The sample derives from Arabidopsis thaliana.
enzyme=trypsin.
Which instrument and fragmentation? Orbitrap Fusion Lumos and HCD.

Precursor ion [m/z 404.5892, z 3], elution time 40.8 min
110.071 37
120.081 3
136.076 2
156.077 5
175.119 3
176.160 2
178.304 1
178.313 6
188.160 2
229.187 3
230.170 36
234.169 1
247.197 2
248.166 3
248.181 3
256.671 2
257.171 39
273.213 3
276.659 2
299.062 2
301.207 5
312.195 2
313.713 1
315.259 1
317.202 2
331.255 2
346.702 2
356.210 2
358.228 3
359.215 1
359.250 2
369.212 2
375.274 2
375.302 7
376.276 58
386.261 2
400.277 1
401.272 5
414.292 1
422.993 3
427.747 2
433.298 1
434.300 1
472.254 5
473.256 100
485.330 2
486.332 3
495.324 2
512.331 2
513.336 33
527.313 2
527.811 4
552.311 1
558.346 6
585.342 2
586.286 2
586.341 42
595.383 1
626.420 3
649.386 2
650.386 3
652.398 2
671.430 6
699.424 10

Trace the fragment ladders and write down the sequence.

From precursor m/z 404.5892 and charge 3+, the neutral mass comes to 1210.746 Da.

y fragments, read from the C-terminus, starting with one water and one proton (19.018):
y1 376.276: +357.258 = K(+229.16)
y2 513.336: +137.060 = H
y3 626.420: +113.084 = L/I
MH+ exceeds the last y ion by 585.33, corresponding to a gap (residues unknown)

b series, read from the N-terminus, starting from a proton (1.007):
b1 301.207: +300.200 = A with the terminal +229.16
b2 358.228: +57.021 = G
b3 473.256: +115.028 = D
b4 586.341: +113.085 = L/I
b5 699.424: +113.083 = L/I
Gap between the last b ion and the whole peptide (MH+, less water): 494.32 = a gap (could be H + K(+229.16), in either order)

The match is the peptide [+229.1629]-AGDLLHK[+229.1629]. Its calculated mass is 1210.744 Da. The ladders do not distinguish L from I.

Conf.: 0.99
Peak identities: y_1 376.276; y_2 513.336; y_2^2+ 257.171; y_3 626.420; y_3^2+ 313.713; b_1 301.207; b_2 358.228; b_3 473.256; b_4 586.341; b_5 699.424; y_1-17 359.250; y_2-18 495.324; a_1 273.213; a_4 558.346; a_5 671.430; immonium H 110.071; intact tag 230.170